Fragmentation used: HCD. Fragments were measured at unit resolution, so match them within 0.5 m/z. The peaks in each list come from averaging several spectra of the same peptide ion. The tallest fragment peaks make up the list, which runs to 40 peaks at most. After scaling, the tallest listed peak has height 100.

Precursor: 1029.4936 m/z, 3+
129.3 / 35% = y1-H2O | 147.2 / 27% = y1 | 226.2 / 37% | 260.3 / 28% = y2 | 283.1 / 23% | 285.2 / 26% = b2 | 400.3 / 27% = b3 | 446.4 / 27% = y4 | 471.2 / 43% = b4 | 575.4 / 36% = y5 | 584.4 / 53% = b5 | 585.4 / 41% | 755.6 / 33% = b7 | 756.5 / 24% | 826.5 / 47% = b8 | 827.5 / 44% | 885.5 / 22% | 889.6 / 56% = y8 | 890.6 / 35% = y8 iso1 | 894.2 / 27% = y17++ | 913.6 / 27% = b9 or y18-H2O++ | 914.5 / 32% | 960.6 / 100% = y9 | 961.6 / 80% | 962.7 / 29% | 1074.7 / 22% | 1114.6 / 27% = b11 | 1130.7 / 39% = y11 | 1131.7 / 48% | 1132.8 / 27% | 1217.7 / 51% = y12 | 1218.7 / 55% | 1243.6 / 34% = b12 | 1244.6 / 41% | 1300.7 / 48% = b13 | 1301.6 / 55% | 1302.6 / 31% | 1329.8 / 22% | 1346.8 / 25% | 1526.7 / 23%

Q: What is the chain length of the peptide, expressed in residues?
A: Length: 30 residues.

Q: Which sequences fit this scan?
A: HFDAIGNASSNEGPQSEQSGIASNIESVIK
Confidence in the match: confident
Competing matches: none found

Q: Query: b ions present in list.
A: b2, b3, b4, b5, b7, b8, b11, b12 and b13.

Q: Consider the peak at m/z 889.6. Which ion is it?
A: The signal at m/z 889.6 is annotated y8: the last 8 residues (SNIESVIK), charge 1+.

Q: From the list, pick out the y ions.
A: y1, y2, y4, y5, y8, y9, y11, y12 and y17.

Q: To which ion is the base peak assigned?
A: The ion at m/z 960.6 is y9, corresponding to the last 9 residues (ASNIESVIK), charge 1+.